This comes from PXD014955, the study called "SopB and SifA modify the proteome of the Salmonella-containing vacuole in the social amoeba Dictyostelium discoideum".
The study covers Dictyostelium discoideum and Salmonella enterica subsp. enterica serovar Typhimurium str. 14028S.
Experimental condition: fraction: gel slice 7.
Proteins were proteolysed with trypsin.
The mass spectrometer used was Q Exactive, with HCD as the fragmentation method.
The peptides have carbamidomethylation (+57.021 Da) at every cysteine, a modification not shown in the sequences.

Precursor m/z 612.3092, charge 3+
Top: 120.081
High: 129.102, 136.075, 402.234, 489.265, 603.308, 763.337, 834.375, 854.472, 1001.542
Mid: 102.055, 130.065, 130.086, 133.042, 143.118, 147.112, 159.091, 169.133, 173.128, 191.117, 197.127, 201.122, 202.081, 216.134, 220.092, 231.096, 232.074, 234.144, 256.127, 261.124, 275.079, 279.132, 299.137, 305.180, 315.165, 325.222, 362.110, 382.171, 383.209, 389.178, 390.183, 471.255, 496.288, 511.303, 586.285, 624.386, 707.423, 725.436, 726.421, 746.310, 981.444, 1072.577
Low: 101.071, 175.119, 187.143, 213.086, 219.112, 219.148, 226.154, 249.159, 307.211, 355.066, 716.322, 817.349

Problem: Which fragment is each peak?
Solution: imm E at 102.055, imm F at 120.081, y1-H2O at 129.102, y1-NH3 at 130.086, imm C(cam) at 133.042, y1 at 147.112, imm W at 159.091, internal PV-CO at 169.133, internal FA-CO at 191.117, internal PV at 197.127, internal NS at 202.081, internal TE-H2O at 213.086, y2-H2O at 216.134, internal FA at 219.112, b2 at 226.154, internal TE at 231.096, internal AC at 232.074, y2 at 234.144, internal SPA at 256.127, internal CN at 275.079, y3 at 305.180, b3-H2O at 307.211, b3 at 325.222, internal CNS at 362.110, y7++ at 382.171, internal PVW at 383.209, y4 at 402.234, y5-H2O at 471.255, y5 at 489.265, internal PVWL at 496.288, b4 at 511.303, y6-NH3 at 586.285, y6 at 603.308, b5 at 624.386, b6-H2O at 707.423, b6 at 725.436, y7-NH3 at 746.310, y7 at 763.337, y8-NH3 at 817.349, y8 at 834.375, b7 at 854.472, y9 at 981.444, b8 at 1001.542, b9 at 1072.577

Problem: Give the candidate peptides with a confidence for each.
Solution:
- KPVWLTEFACNSPASK [99%]

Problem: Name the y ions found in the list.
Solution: y1, y2, y3, y4, y5, y6, y7, y8 and y9.